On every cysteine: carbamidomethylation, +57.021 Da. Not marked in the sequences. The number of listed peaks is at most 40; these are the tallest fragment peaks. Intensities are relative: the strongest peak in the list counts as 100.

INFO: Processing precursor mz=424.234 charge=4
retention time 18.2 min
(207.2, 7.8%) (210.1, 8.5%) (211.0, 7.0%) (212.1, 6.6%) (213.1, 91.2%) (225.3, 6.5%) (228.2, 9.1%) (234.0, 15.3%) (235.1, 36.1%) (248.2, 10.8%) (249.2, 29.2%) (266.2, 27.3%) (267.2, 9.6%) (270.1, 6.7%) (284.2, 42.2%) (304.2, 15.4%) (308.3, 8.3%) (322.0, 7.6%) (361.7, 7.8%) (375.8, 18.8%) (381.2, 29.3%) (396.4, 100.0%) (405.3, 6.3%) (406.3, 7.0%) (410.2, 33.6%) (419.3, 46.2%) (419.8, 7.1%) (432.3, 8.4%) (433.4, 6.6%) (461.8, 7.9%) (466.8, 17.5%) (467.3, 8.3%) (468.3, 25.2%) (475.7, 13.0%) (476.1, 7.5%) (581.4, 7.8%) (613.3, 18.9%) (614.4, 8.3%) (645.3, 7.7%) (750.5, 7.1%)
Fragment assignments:
235.1	y4++
266.2	y2-H2O
270.1	b2
284.2	y2
375.8	b6++
381.2	y3
419.3	b7++
466.8	b8-H2O++
468.3	y4
475.7	b8++ or y12+++
581.4	y5
613.3	b5
614.4	b5 13C
750.5	b6
Candidates:
- RISQQHSIYISPHK (99%)
Modified residues: none; Molecular formula: C75H120N24O21; Cleavages seen: 8 of 13; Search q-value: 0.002; Protein match: Retinoblastoma-like protein 1 (RBL1, P28749); Protein positions: 978-991; Residues the ladder does not order: R1-I2, S3-Q5, I8-Y9, H13-K14

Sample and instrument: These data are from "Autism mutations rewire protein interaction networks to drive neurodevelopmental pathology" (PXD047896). Sample from Homo sapiens. Conditions of this sample: method: Orbitrap Fusion Lumos, label-free. Protein cleavage by trypsin. Fragmentation type: HCD. Fragments were measured at unit resolution, so match them within 0.5 m/z.